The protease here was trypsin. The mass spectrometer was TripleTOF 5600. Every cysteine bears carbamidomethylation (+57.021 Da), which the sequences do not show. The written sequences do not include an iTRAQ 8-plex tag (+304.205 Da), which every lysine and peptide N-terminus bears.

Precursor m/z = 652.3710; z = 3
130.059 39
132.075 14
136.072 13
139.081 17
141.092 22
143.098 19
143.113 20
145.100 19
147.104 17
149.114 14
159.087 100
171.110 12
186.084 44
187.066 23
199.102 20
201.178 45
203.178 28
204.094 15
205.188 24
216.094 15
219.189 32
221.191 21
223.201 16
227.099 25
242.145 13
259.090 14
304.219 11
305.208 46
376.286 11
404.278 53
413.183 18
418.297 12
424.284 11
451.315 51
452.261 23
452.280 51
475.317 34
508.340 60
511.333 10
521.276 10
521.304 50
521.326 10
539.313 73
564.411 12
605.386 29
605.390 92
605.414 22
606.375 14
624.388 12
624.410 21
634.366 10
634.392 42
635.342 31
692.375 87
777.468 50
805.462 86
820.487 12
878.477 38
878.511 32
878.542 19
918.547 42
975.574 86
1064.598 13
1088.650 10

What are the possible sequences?
  FSIPEWANTPGK (0.99)

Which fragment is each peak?
413.183: internal PEW | 424.284: a1+ | 451.315: y1+ | 452.280: b1+ | 508.340: y2+ | 521.304: b2-H2O+ | 539.313: b2+ | 605.390: y3+ | 624.410: a3+ | 634.392: b3-H2O+ | 820.487: y5+ | 878.477: b5+

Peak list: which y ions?
y1, y2, y3 and y5.